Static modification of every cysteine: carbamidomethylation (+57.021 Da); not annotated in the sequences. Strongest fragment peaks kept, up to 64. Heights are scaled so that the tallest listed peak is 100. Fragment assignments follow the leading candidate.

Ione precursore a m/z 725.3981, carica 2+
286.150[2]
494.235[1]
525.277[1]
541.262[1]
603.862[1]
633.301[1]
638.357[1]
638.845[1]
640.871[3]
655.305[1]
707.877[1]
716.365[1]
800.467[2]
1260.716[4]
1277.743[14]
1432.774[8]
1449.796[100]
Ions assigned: y2-NH3+ = 286.15 | b5+ = 494.24 | y10++ = 603.86 | b6-NH3+ = 633.30 | y7+ = 800.47 | y11-NH3+ = 1260.72 | y11+ = 1277.74 | prec+ = 1449.80
Peptide call: GDAHLRPTSLVQR [0.90]
Modified residues: none
Mass error: -2.2 ppm
Cleavages seen: 4 of 12
Protein match: 182 kDa tankyrase-1-binding protein (TNKS1BP1, Q9C0C2)
Organism: Homo sapiens
Precursor neutral mass: 1448.782 Da
Residues whose order the peaks leave open: G1-D2, H4-L5, P7-R13

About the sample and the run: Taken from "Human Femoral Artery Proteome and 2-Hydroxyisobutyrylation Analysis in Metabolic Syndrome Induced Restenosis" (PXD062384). The sample derives from Homo sapiens. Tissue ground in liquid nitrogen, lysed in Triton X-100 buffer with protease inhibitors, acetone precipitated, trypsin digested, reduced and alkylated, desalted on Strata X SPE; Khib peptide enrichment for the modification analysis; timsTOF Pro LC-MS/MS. enzyme=trypsin. Acquisition instrument: timsTOF Pro. Fragment peaks have been charge-reduced to 1+ wherever their charge could be determined.